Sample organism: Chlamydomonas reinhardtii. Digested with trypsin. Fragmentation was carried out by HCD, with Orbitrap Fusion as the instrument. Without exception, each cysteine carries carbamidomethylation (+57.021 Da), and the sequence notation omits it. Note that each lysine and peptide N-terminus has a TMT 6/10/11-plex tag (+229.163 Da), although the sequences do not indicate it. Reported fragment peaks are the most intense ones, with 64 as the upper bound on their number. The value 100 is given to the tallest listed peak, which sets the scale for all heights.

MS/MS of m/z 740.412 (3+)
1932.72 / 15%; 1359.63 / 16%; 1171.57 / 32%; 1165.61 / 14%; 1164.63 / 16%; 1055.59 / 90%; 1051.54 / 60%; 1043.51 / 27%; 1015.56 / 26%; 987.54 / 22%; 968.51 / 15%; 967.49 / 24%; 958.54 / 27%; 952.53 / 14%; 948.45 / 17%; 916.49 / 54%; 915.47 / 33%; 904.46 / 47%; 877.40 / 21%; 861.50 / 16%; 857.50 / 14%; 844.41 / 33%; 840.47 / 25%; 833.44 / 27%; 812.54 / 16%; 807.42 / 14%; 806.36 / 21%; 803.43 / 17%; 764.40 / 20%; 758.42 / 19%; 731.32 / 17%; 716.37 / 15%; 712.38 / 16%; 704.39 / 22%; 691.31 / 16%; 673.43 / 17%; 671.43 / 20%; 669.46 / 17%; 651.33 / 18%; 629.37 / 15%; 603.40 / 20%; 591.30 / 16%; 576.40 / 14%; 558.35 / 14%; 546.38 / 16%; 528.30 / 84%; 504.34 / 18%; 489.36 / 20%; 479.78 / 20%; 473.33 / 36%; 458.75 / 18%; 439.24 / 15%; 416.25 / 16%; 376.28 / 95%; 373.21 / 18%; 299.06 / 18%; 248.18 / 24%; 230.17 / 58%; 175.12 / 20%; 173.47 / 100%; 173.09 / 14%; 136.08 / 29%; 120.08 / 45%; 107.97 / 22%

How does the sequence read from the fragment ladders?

The uncharged mass of the precursor at m/z 740.412 (3+) is 2218.214 Da.

y-ion ladder, read starting at the C-terminus, from H2O plus a proton (19.018):
y1 376.28: +357.26 = K(+229.16)
y2 504.34: +128.06 = Q
y3 603.40: +99.06 = V
y5 861.50: +258.10 = a mass that would fit E + E
y6 958.54: +97.04 = P
y7 1055.59: +97.05 = P
Between the last y ion and the whole peptide (MH+): 1163.63 = an unresolved gap

The b ladder begins at 1.007 (a proton) and is read from the N-terminus:
b? 591.30: +590.29 = an unresolved gap
b? 704.39: +113.09 = L/I
b? 833.44: +129.05 = E
b? 904.46: +71.02 = A
b? 1051.54: +147.08 = F
b? 1164.63: +113.09 = L/I

The steps fix <gap 590.29>LEAFLPP<gap 258.10>VQK, where a mass stands for residues that they leave open. Any L could be I.

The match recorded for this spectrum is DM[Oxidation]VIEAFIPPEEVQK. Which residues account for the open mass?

590.29 Da is [TMT6plex]-DM[Oxidation]V, whose residues add up to 590.294.
258.10 Da is EE, whose residues add up to 258.085.
Peptide mass: 2218.196 Da (calculated).

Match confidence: 90%
Annotation:
F immonium: 120.08
whole tag: 230.17
y1: 376.28
y6++: 479.78
y2: 504.34
y7++: 528.30
b3: 591.30
y3: 603.40
b4: 704.39
y11++: 758.42
b5: 833.44
b6-CH4SO: 840.47
y5: 861.50
b6: 904.46
y6: 958.54
b7-CH4SO: 987.54
b7: 1051.54
y7: 1055.59
b8: 1164.63